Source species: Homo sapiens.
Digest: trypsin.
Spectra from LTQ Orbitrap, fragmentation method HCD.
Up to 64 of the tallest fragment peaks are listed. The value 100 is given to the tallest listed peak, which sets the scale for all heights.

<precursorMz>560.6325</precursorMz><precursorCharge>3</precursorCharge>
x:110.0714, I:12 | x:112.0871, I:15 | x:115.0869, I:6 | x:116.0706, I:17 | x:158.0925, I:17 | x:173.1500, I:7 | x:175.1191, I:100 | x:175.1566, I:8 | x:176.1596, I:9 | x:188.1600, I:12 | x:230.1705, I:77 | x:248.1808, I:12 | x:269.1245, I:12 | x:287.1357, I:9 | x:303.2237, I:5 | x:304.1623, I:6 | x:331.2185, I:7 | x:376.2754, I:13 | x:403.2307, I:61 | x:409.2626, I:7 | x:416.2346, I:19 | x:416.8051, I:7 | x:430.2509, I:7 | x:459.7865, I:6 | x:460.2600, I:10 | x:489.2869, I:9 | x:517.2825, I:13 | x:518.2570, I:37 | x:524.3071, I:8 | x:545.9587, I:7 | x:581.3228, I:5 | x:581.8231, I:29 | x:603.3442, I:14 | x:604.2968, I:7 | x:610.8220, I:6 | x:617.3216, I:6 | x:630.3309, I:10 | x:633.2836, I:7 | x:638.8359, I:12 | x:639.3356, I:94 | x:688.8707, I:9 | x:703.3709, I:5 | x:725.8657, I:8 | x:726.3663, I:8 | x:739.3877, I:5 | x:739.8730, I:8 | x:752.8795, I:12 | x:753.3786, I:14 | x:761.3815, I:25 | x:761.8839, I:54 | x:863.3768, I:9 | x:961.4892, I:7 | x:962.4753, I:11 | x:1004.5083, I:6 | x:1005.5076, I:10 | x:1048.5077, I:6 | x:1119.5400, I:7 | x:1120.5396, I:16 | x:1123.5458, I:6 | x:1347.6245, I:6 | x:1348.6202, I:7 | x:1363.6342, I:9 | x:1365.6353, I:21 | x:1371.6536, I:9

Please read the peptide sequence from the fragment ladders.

Precursor m/z 560.6325, charge 3+, neutral mass 1678.876 Da.

y series, C-terminal end first, starting from the mass of water plus a proton (19.018):
y1 175.1191: +156.1013 = R
y2 304.1623: +129.0432 = E
y3 403.2307: +99.0684 = V
y4 518.2570: +115.0263 = D
y5 633.2836: +115.0266 = D
y7 863.3768: +230.0932 = a gap that may be E + T, or M + V (this step gives no order)
Last y -> MH+ (whole peptide): 816.51 = an unresolved gap

b ladder from the N-terminus, baseline proton = 1.007:
b1 331.2185: +330.2112 = T with the terminal +229.16
b2 460.2600: +129.0415 = E

Given the precursor mass, the b ion at 460.2600 and the y ion at 863.3768 break bonds that are 357.25 apart: K(+229.16)

These singly charged ions give only part of the sequence: (tmt)-TEK(tmt)<230.0932>DDVER.

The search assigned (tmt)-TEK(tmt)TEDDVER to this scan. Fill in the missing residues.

230.0932: TE, 230.090 by calculation
The peptide's calculated mass is 1678.878 Da.

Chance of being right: 99%
Peak assignments: 112.0871: R-17 immonium, 158.0925: y1-17, 175.1191: y1, 230.1705: intact tag, 287.1357: y2-17, 303.2237: a1, 304.1623: y2, 331.2185: b1, 403.2307: y3, 409.2626: b3^2, 459.7865: b4^2, 460.2600: b2, 518.2570: y4, 524.3071: b5^2, 581.8231: b6^2, 610.8220: y8^2, 630.3309: b7-18^2, 633.2836: y5, 639.3356: b7^2, 688.8707: b8^2, 863.3768: y7